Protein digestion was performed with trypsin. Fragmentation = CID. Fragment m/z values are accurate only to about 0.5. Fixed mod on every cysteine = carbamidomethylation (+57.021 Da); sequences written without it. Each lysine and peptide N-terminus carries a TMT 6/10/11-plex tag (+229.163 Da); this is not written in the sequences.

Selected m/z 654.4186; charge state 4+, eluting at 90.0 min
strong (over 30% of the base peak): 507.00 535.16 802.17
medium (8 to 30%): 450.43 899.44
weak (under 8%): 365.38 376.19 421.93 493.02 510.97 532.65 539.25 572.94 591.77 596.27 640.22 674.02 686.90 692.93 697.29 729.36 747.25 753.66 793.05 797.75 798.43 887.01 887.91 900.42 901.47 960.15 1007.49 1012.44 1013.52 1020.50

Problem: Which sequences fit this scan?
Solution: SLVTVLGIPQKPIITGYK
P(correct): 99%

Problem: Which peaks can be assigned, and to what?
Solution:
- y(1), 376.19
- b(7)++, 450.43
- b(8)++, 507.00
- y(10)+++, 535.16
- y(2), 539.25
- y(11)+++, 572.94
- y(12)+++, 591.77
- y(3), 596.27
- y(10)++, 802.17
- y(12)++, 887.01
- b(7), 899.44
- b(7) 13C, 900.42
- b(8), 1012.44
- b(8) 13C, 1013.52

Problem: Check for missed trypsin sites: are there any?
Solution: Missed cleavages: none.

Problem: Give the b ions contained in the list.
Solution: b7 and b8.